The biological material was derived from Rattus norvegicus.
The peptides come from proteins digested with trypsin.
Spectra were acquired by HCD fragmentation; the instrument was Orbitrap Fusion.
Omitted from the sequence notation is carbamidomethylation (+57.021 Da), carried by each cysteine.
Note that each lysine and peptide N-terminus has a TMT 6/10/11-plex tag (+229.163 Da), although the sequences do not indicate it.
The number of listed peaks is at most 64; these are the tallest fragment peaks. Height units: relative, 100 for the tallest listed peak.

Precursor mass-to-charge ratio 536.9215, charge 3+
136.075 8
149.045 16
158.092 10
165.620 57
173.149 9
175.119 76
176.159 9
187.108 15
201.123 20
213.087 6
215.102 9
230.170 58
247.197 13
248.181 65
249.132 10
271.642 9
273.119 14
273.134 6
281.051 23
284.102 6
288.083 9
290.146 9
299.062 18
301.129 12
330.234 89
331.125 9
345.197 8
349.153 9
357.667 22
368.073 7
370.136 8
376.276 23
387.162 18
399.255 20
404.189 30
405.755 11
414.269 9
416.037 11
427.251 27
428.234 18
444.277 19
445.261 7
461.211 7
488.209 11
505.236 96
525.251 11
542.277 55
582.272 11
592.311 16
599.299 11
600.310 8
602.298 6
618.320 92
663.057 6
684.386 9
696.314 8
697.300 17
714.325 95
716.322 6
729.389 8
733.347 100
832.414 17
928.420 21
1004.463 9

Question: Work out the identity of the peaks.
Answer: y_1+ at 175.119, y_2+ at 290.146, y_3+ at 404.189, y_4+ at 505.236, y_5+ at 618.320, y_6+ at 733.347, y_7+ at 832.414, y_9+ at 1004.463, y_1-NH3+ at 158.092, y_2-NH3+ at 273.119, y_3-NH3+ at 387.162, y_4-NH3+ at 488.209, y_5-H2O+ at 600.310, y_6-NH3+ at 716.322, b_2-CH4SO+ at 427.251, internal TND at 331.125, whole tag at 230.170

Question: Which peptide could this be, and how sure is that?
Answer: {"M(ox)NNGDVDLTNDR": "very strong"}

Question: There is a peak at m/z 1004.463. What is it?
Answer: The ion y_9+ accounts for m/z 1004.463: the last 9 residues (GDVDLTNDR), charge 1+.

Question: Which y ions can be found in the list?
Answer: y1, y2, y3, y4, y5, y6, y7 and y9.